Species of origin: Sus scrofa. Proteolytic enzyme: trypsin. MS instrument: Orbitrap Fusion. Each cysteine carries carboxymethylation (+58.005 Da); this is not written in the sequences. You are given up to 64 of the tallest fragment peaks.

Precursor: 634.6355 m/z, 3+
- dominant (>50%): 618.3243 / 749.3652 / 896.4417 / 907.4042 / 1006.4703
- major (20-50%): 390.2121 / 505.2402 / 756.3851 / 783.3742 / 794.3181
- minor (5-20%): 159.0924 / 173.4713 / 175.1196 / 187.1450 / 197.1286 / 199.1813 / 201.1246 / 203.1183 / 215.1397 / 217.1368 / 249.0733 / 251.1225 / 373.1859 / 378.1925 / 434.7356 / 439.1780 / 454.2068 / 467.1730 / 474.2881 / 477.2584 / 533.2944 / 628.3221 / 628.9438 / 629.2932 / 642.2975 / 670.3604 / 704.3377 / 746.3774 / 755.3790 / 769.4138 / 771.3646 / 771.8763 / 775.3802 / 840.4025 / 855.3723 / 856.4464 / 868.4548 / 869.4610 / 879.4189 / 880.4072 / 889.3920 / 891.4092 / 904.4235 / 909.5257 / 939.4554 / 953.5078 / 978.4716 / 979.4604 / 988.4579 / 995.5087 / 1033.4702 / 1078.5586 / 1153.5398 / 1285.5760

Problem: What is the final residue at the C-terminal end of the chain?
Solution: It is arginine (R).

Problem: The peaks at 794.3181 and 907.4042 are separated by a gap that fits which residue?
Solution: They sit 113.0861 apart, and that matches leucine or isoleucine (L/I) (residue mass 113.0841).

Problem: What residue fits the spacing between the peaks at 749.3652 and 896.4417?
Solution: With a residue mass of 147.0684, phenylalanine (F) matches the gap of 147.0765.

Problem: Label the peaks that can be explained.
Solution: [(896.4417, "y7"), (618.3243, "y5"), (749.3652, "y6"), (907.4042, "b8"), (1006.4703, "b9"), (505.2402, "y4"), (390.2121, "y3"), (794.3181, "b7"), (1153.5398, "b10"), (175.1196, "y1"), (467.1730, "b4"), (995.5087, "y8"), (889.3920, "b8-H2O"), (988.4579, "b9-H2O"), (454.2068, "b8++"), (978.4716, "y8-NH3"), (439.1780, "a4"), (373.1859, "y3-NH3")]

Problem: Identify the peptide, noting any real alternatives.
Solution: CPAHPTELVFMLDQSR (99%)